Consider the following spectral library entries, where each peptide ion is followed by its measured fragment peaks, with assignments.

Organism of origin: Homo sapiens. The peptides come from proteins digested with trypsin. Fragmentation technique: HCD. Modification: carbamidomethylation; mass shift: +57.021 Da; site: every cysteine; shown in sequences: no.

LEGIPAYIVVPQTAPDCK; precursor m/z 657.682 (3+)
114.13[12]
115.09[8]
120.08[5]
129.10[8] "y(1)-H2O+"
136.08[25] "Y immonium"
141.10[5] "internal PA-CO"
143.12[8]
147.11[10] "y(1)+"
157.13[6]
169.10[19] "internal PA"
198.12[8] "internal PQ-CO"
213.09[7] "internal PD"
213.16[5] "internal IV"
215.14[20] "a(2)+"
226.12[31] "internal PQ"
228.10[7]
243.13[31] "b(2)+"
273.03[7]
277.16[5] "internal YI"
284.01[11]
297.03[8]
300.16[38] "b(3)+"
307.14[52] "y(2)+"
309.16[9] "internal PQT-H2O"
315.04[43]
327.17[15] "internal PQT"
332.16[40] "internal PAY"
373.12[8] "internal PDC"
380.19[6]
385.25[23] "a(4)+"
398.20[12] "internal PQTA"
413.24[8] "b(4)+"
417.25[13]
422.17[6] "y(3)+"
445.25[34] "internal IPAY"
471.99[17]
496.99[31]
501.22[7] "y(4)-H2O+"
516.32[6]
519.22[86] "y(4)+"
521.22[6]
539.01[18]
542.01[6]
544.31[31] "internal PAYIV"
581.33[8] "b(6)+"
590.26[24] "y(5)+"
610.28[11] "internal PQTAPD"
611.37[6]
631.31[11]
643.38[12] "internal PAYIVV"
691.31[38] "y(6)+"
716.40[7] "a(7)+"
744.39[47] "b(7)+"
802.34[7] "y(7)-NH3+"
819.37[6] "y(7)+"
829.48[5] "a(8)+"
843.46[12]
857.48[27] "b(8)+"
898.41[8] "y(8)-H2O+"
916.42[100] "y(8)+"
942.53[5]
956.55[11] "b(9)+"
1015.49[13] "y(9)+"
1114.56[7] "y(10)+"
Conf.: 0.99